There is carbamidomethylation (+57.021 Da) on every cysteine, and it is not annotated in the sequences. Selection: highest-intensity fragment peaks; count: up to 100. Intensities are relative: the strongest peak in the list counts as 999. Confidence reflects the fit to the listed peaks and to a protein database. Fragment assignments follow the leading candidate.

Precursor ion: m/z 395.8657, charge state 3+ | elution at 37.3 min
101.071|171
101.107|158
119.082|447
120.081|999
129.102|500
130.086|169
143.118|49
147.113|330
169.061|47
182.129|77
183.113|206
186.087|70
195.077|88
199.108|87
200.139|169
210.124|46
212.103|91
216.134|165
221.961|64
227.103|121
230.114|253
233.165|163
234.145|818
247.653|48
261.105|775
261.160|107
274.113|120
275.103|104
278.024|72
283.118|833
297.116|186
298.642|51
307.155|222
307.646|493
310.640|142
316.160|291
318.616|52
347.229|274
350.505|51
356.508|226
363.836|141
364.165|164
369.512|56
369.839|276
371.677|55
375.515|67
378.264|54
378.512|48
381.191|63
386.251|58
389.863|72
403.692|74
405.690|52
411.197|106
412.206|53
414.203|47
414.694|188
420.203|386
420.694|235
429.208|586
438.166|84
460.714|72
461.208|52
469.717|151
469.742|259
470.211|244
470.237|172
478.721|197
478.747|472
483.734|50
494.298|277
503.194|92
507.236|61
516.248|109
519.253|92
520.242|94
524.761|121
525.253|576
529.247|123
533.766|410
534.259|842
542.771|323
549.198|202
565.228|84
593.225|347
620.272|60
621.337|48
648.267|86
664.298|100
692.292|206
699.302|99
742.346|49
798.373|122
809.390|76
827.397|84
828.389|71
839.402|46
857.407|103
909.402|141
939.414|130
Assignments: 101.071: imm. Q, 101.107: imm. K, 120.081: imm. F, 129.102: y1-H2O, 130.086: y1-NH3, 147.113: y1, 212.103: b2-H2O, 216.134: y2-H2O, 230.114: b2, 233.165: int(FL-CO), 234.145: y2, 247.653: y4^2+, 261.160: int(FL), 347.229: y3, 371.677: y6-H2O^2+, 389.863: prec-H2O^3+, 420.203: y7-H2O^2+, 420.694: y7-NH3^2+, 429.208: y7^2+, 469.742: y8-H2O^2+, 478.747: y8^2+, 494.298: y4, 533.766: y9-H2O^2+, 534.259: y9-NH3^2+, 542.771: y9^2+, 565.228: a5, 593.225: b5, 664.298: a6, 692.292: b6, 742.346: y6-H2O, 839.402: y7-H2O, 857.407: y7
Peptide: TQVPEVFLSK + a calcium ion in place of two protons (+37.947 Da) (site open), fairly confident
Precursor neutral mass: 1184.575 Da

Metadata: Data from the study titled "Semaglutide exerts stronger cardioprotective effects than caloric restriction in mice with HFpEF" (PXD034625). This sample is of Mus musculus origin. Sample details: material: blood plasma. Digest: trypsin. Acquired with HCD fragmentation.